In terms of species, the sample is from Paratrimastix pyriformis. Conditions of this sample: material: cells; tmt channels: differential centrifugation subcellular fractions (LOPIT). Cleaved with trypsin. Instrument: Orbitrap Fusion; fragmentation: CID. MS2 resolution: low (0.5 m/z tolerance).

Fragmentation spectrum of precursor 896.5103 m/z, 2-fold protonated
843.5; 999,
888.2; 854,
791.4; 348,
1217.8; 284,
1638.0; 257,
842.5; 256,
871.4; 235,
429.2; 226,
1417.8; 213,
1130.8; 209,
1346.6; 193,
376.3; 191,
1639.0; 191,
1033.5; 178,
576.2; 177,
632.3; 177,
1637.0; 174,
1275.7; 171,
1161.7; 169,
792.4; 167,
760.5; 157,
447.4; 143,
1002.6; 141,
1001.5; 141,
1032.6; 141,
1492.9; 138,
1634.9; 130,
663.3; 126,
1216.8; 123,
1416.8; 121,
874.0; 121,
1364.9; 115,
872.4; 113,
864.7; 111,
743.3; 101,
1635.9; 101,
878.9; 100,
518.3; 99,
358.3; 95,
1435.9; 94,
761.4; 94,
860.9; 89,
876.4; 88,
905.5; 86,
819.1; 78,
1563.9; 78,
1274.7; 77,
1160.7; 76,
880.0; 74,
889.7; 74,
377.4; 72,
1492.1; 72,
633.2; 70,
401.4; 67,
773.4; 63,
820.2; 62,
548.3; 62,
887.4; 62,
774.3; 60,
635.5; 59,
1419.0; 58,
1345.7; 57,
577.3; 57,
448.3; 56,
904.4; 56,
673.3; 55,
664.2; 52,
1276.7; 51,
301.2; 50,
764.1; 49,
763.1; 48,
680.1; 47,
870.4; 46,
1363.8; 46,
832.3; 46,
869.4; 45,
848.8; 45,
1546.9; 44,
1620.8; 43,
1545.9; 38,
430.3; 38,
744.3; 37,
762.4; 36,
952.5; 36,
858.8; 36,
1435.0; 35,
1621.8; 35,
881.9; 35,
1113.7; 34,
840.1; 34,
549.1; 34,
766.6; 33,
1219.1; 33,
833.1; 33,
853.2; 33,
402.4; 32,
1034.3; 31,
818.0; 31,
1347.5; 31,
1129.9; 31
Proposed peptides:
1) (tmt)-AGAFSQLQQNAAK(tmt), probability 99%
Mods: a TMT 6/10/11-plex tag on the N-terminus and a TMT 6/10/11-plex tag on K13
Formula: C73[13C]8H132N20[15N]2O23
Precursor error: +0.9 ppm
Bonds covered: 11 of 12
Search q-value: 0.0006
Neutral mass: 1791.006 Da
Order taken from the database: G2-A3
Ion assignments: b1 = 301.2, b2 or y1-H2O = 358.3, y1 = 376.3, b3 = 429.2, y2 = 447.4, y2 iso1 = 448.3, y3 = 518.3, a4 = 548.3, b4 = 576.2, b4 iso1 = 577.3, y4 = 632.3, y4 iso1 = 633.2, a5 = 635.5, b5 = 663.3, b5 iso1 = 664.2, y5 = 760.5, y5 iso1 = 761.4, b6-H2O = 773.4, b6 = 791.4, b6 iso1 = 792.4, y6-NH3 = 871.4, y6-NH3 iso1 = 872.4, b7 = 904.4, y7 = 1001.5, b8 = 1032.6, b9 = 1160.7, y9 = 1216.8, b10 = 1274.7, y10-NH3 = 1346.6, y10-NH3 iso1 = 1347.5, y10 = 1363.8, b12 = 1416.8, y11-NH3 = 1417.8